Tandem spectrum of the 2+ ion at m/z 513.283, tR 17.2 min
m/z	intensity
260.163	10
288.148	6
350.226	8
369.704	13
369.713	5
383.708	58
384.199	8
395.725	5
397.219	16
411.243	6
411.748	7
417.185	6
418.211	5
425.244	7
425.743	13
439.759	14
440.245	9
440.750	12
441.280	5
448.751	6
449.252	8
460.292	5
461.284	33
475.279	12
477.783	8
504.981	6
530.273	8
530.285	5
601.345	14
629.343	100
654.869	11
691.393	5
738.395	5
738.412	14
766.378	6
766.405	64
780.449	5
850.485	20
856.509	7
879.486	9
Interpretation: MREIVHIQ, probability 75%; MREIVHLQ, probability 25%
Measured neutral mass: 1024.551 Da
Identified fragments under the best match: b5 = 629.343 | b6 = 766.405 | b6^2+ = 383.708 | y3 = 397.219 | a5 = 601.345 | y6 = 738.412 | y2 = 260.163 | b7^2+ = 440.245 | b7 = 879.486 | b4 = 530.273 | b3 = 417.185 | b2 = 288.148 | y6^2+ = 369.713

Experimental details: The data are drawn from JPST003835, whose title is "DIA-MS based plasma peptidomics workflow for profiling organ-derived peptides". Sample: Mus musculus. Recorded for this sample: material: liver; extract: endogenous peptide extract. A protease was not used on the sample before the peptides were measured. Instrument | timsTOF HT.